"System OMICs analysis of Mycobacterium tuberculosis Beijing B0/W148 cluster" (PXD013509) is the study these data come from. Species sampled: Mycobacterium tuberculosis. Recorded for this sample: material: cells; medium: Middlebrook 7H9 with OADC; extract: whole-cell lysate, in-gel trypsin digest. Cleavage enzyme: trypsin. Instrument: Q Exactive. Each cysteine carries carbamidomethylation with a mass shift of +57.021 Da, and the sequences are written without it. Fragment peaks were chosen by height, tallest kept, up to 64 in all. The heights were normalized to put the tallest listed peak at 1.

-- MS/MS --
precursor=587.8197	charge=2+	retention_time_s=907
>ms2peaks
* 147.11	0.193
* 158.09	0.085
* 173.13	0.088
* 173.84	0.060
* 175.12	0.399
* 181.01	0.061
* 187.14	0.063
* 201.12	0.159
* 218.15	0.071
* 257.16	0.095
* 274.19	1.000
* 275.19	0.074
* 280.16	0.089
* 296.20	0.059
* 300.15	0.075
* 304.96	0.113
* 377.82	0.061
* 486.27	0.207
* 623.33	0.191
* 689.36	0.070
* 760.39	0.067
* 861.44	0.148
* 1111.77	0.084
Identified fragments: 175.12 (y1 +R); 274.19 (y2 +V); 486.27 (y4 +PD); 623.33 (y5 +H); 760.39 (y6 +H); 861.44 (y7 +T); 201.12 (b2 +VT); 689.36 (b6); 158.09 (y1-NH3); 257.16 (y2-NH3); 296.20 (b3-H2O); 173.13 (a2)
Suggested sequence: VTITHHPDVR
Conf.: confident
Runners-up: none
Formula: C51H83N17O15 | Theoretical neutral mass: 1173.6255 Da | Precursor error: -0.5 ppm | Share of listed intensity explained: 73% | Backbone bonds with an ion: 7 of 9 | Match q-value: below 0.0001 | From protein: Broad-specificity linear acyl-CoA dehydrogenase FadE5 (fadE5, O53666) | Residues: 343-352 | Species: Mycobacterium tuberculosis | Stretches of unproven order: V1-T2, P7-D8